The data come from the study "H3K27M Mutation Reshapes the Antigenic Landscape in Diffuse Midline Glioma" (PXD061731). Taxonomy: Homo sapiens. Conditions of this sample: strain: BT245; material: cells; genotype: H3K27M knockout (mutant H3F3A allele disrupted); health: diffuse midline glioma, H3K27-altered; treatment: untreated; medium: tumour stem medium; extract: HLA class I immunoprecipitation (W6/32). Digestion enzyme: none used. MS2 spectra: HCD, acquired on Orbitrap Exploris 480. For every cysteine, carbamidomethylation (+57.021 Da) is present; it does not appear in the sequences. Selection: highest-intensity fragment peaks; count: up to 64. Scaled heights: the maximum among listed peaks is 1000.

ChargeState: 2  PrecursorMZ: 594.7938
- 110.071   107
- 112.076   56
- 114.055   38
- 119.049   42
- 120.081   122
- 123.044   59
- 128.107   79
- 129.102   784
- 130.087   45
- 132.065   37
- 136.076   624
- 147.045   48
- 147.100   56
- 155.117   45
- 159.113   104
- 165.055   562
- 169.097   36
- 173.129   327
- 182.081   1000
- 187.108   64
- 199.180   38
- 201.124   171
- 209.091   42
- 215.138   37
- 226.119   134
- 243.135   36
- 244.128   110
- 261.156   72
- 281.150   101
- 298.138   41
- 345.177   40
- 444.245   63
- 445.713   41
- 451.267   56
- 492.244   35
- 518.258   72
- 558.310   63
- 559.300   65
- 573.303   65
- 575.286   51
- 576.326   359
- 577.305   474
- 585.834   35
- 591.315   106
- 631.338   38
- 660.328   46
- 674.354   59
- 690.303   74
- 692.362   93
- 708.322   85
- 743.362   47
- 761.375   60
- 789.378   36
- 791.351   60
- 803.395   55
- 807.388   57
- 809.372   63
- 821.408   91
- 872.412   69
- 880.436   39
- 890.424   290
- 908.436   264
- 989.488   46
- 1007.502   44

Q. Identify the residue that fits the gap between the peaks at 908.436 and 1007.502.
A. Gap: 99.066 | Match: valine (V) | Residue mass: 99.068

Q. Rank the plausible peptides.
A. VTDKFTESVY (confidence 0.99)

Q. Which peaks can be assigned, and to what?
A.
F immonium 120.081
Y immonium 136.076
SV-CO internal 159.113
SV-H2O internal 169.097
a2 173.129
y1 182.081
SV internal 187.108
b2 201.124
DK internal 244.128
y2 281.150
b3-H2O 298.138
TDK internal 345.177
b4 444.245
b8-H2O++ 445.713
TDKF internal 492.244
b5-H2O 573.303
b5 591.315
b6-H2O 674.354
b6 692.362
b7-H2O 803.395
b7 821.408
a8 880.436
b8-H2O 890.424
b8 908.436
b9-H2O 989.488
b9 1007.502